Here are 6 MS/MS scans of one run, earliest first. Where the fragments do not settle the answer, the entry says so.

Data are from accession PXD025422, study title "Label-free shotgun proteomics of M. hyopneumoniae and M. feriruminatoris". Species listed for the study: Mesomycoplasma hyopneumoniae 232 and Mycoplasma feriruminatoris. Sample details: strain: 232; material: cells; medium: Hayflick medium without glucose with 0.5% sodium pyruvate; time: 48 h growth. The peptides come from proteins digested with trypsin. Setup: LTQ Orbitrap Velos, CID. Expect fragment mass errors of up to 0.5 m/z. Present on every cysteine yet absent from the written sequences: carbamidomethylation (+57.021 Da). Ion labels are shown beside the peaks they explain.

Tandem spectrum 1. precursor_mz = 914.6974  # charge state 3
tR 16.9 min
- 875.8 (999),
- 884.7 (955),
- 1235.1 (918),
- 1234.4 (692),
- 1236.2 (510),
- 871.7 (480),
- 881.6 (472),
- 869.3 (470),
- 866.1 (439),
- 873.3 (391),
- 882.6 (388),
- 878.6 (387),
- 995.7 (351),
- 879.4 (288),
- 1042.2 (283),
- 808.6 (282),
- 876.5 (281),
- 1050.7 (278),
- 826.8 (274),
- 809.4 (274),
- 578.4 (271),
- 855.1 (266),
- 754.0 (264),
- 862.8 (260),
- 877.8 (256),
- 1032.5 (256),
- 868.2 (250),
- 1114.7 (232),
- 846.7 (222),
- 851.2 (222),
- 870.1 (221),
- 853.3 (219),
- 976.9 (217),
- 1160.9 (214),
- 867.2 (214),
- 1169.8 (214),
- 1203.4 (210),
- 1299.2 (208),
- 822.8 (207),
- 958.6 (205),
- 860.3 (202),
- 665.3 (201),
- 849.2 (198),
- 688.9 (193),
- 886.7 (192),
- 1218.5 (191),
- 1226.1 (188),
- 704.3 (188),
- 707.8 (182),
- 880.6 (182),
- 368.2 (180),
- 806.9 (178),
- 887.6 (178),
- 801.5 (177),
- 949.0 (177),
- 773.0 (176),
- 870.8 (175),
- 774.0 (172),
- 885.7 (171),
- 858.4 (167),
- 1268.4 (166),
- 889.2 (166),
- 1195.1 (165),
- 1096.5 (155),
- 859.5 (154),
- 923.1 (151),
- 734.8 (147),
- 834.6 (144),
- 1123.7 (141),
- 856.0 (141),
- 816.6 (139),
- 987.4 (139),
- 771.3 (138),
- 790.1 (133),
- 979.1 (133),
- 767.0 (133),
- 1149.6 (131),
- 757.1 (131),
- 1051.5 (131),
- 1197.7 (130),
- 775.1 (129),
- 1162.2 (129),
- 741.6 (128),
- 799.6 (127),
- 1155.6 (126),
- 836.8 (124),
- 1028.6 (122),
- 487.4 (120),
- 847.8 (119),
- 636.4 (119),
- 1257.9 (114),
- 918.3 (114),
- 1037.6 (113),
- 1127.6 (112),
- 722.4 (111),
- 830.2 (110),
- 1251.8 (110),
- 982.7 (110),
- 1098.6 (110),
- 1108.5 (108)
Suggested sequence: none found
Observed mass: 2741.070 Da

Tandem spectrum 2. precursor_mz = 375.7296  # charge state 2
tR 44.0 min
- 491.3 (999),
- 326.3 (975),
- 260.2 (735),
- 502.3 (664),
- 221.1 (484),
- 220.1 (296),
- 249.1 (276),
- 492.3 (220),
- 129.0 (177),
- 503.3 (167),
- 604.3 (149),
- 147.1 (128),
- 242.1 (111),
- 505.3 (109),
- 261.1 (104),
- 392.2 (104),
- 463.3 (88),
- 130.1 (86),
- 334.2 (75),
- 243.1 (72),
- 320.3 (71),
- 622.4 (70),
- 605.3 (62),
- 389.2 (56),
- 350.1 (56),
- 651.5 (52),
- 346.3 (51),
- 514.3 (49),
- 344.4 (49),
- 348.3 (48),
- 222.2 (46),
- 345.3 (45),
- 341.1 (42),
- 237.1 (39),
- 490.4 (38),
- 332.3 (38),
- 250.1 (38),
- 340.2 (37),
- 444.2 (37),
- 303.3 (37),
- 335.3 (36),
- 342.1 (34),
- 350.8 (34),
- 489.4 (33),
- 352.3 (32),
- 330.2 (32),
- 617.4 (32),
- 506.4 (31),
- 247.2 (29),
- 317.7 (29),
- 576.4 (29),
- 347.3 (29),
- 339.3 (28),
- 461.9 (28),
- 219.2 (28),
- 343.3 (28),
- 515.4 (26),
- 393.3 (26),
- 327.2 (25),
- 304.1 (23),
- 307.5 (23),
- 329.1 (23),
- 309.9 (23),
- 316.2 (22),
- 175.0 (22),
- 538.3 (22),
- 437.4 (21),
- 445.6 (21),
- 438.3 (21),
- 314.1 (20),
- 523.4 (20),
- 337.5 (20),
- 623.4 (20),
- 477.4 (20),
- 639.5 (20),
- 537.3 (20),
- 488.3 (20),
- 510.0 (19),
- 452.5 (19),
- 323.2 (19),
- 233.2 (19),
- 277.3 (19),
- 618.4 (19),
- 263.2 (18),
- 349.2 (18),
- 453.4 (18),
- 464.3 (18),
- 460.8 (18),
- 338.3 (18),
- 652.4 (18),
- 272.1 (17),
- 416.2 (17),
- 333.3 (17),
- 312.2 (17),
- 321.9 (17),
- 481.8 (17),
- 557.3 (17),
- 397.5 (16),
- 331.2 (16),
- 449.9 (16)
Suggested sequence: no confident match
Observed mass: 749.445 Da

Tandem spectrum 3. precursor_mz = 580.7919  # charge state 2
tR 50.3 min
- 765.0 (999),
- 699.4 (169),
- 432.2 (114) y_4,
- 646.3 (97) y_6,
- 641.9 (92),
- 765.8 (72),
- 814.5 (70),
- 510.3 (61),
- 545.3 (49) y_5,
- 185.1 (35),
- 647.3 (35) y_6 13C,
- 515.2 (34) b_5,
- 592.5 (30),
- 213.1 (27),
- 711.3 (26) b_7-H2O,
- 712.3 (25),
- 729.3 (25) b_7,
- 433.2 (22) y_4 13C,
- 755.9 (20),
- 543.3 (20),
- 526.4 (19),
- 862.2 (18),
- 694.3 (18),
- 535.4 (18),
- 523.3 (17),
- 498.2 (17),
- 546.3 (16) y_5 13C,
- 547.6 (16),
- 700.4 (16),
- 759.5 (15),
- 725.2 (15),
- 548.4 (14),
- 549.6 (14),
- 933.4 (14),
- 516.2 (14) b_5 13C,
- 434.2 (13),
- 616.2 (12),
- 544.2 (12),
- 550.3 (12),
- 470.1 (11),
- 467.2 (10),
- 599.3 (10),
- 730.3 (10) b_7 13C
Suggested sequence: DGDNLTLPSTK 0.90
Molecular formula: C48H81N13O20
Backbone bonds with an ion: 3 of 10
Observed mass: 1159.569 Da
Order taken from the database: D1-L5, P8-K11

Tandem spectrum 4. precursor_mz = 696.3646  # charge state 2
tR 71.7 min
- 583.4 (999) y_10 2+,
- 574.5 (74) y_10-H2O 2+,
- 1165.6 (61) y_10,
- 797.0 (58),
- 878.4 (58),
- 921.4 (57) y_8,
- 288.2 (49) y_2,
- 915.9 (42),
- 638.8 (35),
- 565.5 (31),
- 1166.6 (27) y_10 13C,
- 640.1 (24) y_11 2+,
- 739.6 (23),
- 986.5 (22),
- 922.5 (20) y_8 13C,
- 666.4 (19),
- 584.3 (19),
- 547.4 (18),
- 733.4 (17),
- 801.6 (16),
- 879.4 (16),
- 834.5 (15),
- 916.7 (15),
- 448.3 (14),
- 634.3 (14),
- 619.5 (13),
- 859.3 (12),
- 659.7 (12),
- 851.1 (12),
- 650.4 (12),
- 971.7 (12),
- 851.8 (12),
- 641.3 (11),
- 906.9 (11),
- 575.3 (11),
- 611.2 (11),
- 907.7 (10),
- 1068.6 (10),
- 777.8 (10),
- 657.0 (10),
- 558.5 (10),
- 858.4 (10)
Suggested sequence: ILPFSTNSEDLR 0.98
Molecular formula: C61H98N16O21
Backbone bonds with an ion: 4 of 11
Observed mass: 1390.715 Da
Order taken from the database: P3-F4, S5-D10, L11-R12

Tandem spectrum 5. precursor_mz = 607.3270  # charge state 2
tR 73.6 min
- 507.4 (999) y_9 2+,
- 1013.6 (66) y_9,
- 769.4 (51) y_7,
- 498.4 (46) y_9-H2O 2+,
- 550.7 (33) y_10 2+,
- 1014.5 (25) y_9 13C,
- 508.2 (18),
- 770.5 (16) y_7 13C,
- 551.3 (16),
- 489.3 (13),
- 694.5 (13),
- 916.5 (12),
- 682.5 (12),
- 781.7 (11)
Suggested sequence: ISPFSTYASLK 0.99
Molecular formula: C57H88N12O17
Backbone bonds with an ion: 3 of 10
Observed mass: 1212.639 Da
Order taken from the database: P3-F4, S5-K11

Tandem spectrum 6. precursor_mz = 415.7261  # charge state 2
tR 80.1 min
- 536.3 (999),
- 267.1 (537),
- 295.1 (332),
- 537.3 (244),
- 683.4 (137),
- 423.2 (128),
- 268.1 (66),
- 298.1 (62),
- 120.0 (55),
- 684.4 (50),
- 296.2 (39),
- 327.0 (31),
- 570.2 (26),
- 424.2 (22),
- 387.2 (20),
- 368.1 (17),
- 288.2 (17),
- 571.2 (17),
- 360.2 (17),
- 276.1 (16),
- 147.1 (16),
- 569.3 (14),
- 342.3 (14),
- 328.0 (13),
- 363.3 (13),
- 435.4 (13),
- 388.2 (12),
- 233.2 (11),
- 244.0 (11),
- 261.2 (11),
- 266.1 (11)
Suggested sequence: none found
Observed mass: 829.438 Da